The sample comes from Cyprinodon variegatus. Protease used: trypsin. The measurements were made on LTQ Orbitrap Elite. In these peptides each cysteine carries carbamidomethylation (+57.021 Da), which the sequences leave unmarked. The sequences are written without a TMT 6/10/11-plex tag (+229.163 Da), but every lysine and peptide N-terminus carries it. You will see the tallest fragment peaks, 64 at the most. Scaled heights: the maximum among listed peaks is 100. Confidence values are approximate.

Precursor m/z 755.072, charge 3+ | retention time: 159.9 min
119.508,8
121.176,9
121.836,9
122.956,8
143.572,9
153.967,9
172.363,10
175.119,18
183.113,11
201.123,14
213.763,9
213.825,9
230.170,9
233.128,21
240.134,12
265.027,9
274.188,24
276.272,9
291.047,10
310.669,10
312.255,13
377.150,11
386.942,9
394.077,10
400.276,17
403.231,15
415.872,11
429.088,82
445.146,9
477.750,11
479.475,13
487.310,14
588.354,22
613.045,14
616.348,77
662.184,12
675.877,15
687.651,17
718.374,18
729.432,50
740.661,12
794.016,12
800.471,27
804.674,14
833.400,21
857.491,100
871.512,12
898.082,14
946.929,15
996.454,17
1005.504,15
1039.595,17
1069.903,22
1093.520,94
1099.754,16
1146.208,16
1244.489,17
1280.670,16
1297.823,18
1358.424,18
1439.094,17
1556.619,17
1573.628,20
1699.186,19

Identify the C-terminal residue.
Arginine (R).

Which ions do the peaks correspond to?
y1 = 175.119, y2 = 274.188, y3 = 403.231, y6 = 718.374, y7 = 833.400, y8 = 996.454, y9 = 1093.520, b2 = 400.276, b3 = 487.310, b4 = 616.348, b5 = 729.432, b6 = 800.471, b7 = 857.491, b9-H2O = 1039.595, a4 = 588.354, int. VT-H2O = 183.113, int. VT = 201.123, tag ion = 230.170

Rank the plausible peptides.
AVSELAGVTLPYDSLDEVR
ID confidence: 99%
Lower-ranked matches: nothing close

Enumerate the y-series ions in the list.
y1, y2, y3, y6, y7, y8 and y9.

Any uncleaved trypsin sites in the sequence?
The peptide contains none.

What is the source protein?
NADH-ubiquinone oxidoreductase 75 kDa subunit, mitochondrial (A0A3Q2FNI3), residues 629 to 647.